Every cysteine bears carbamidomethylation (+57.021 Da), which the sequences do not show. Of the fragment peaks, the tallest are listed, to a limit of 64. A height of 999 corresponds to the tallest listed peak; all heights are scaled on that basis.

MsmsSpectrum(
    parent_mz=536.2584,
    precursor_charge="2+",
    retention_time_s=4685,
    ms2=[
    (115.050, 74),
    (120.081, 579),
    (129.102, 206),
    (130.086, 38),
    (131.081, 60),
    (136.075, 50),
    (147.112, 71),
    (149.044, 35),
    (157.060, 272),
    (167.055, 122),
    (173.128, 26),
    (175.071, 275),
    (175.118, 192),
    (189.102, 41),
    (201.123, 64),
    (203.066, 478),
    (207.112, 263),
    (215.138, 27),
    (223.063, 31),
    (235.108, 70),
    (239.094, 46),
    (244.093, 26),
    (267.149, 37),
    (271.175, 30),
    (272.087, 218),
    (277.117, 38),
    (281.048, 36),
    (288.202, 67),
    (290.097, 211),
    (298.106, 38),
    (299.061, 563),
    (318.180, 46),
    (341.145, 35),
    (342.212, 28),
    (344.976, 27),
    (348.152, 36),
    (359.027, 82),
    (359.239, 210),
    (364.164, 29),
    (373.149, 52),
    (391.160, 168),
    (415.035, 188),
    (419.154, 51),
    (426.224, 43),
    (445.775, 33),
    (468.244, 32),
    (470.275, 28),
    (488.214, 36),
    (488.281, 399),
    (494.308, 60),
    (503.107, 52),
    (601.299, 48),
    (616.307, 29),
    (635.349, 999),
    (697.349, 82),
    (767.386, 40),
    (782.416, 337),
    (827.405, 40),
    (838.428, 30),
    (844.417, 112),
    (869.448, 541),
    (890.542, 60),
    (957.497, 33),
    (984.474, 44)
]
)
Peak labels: 120.081 immonium F, 175.071 a2, 175.118 y1, 203.066 b2, 207.112 internal SF-CO, 235.108 internal SF, 271.175 y2-NH3, 272.087 b3-H2O, 277.117 internal FE, 288.202 y2, 290.097 b3, 318.180 y5(2+), 342.212 y3-NH3, 348.152 internal FEA, 359.239 y3, 419.154 b4-H2O, 426.224 y7-H2O(2+), 470.275 y4-H2O, 488.281 y4, 635.349 y5, 782.416 y6, 869.448 y7, 984.474 y8
Shortlist:
* SDSFFEALR 0.99
PTMs: none; Theoretical neutral mass: 1070.5033 Da; Neutral mass: 1070.502 Da; Order not fixed by the main ion series: none

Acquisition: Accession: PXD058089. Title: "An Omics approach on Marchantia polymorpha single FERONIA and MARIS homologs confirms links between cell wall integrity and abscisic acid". Organism(s): Marchantia polymorpha. Conditions of this sample: run type: fraction series; material: thallus with rhizoids; pooled conditions: Tak-1, Tak-2, Mpfer-1, Mpmri-1; extract: strong cation exchange fractionation; fraction: SCX fraction 8. The peptides come from proteins digested with trypsin. Spectra from Q Exactive Plus, fragmentation method HCD.